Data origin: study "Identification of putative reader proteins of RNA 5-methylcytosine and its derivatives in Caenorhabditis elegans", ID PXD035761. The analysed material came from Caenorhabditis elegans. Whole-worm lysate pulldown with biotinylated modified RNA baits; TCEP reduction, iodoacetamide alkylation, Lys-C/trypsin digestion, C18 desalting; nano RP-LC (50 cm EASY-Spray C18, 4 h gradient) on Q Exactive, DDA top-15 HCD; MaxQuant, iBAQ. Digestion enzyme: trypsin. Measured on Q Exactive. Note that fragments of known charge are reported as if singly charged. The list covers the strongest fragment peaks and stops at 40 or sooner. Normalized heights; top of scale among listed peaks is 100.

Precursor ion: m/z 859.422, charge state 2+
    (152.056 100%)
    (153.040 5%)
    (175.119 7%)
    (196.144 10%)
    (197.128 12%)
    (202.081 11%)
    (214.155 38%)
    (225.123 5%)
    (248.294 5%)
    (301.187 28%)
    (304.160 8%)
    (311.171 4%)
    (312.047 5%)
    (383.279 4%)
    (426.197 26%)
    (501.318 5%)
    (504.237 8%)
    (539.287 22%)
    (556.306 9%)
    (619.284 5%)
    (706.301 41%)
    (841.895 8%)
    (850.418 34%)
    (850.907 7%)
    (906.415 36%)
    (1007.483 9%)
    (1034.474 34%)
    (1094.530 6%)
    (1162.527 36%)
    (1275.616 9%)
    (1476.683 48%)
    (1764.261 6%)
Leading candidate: QISNLQQSISDAEQ[+0.9840]R - 99%
Mods: deamidation on Q14
Matched intensity: 70%
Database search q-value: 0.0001
Organism: Homo sapiens
Measured neutral mass: 1716.829 Da
Stretches of unproven order: Q1-I2, S3-N4, S8-I9, S10-D11, A12-E13
Peak annotations: 175.119 y1, 202.081 SN internal, 214.155 a2, 225.123 b2-17, 301.187 a3, 304.160 y2, 311.171 b3-18, 426.197 b4-17, 504.237 y4, 539.287 b5-17, 556.306 b5, 706.301 y6, 850.418 parent-18^2, 850.907 parent-17^2, 906.415 y8, 1034.474 y9, 1162.527 y10, 1275.616 y11, 1476.683 y13